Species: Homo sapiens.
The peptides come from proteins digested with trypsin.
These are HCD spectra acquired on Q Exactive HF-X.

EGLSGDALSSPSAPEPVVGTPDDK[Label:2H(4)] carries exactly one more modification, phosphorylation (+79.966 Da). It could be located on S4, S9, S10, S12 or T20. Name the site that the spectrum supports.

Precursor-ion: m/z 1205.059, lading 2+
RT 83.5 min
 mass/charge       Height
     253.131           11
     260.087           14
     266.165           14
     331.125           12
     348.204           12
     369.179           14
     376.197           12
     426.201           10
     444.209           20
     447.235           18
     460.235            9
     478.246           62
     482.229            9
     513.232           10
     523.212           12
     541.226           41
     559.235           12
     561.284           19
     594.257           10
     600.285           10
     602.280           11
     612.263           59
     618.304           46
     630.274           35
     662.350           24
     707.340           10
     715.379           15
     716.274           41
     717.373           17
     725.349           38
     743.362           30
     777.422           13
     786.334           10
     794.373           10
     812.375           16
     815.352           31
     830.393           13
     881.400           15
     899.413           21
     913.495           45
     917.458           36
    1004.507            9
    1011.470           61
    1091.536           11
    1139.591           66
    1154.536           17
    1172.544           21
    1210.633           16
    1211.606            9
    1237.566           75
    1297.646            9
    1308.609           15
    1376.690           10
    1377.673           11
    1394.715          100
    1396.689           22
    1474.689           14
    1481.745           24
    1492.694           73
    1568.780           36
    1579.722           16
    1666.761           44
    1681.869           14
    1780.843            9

The modification resides on T20; written in full, EGLSGDALSSPSAPEPVVGT[Phospho]PDDK[Label:2H(4)]. y6 at 716.274, y9 at 1011.470 and y11 at 1237.566 will fit T20 but will not fit S12. Judged by y9 at 1011.470, y11 at 1237.566 and y14 at 1492.694, the fit is to T20 and not to S10. Localization to T20 is in line with y9 at 1011.470, y11 at 1237.566 and y14 at 1492.694; localization to S9 is not.

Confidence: secure
Identified fragments: 260.087 internal SGD, 266.165 y2, 331.125 internal SGDA, 369.179 b4-H2O, 426.201 b5-H2O, 444.209 b5, 460.235 y4-H2O, 478.246 y4, 482.229 internal PSAPE, 541.226 b6-H2O, 559.235 b6, 561.284 y5-H3PO4, 602.280 a7, 612.263 b7-H2O, 618.304 y6-H3PO4, 630.274 b7, 716.274 y6, 717.373 y7-H3PO4, 725.349 b8-H2O, 743.362 b8, 812.375 b9-H2O, 815.352 y7, 830.393 b9, 899.413 b10-H2O, 913.495 y9-H3PO4, 1011.470 y9, 1091.536 y23-H3PO4²⁺, 1139.591 y11-H3PO4, 1154.536 b13-H2O, 1172.544 b13, 1210.633 y12-H3PO4, 1237.566 y11, 1297.646 y13-H3PO4, 1308.609 y12, 1394.715 y14-H3PO4, 1474.689 y14-H2O, 1481.745 y15-H3PO4, 1492.694 y14, 1568.780 y16-H3PO4, 1579.722 y15, 1666.761 y16, 1681.869 y17-H3PO4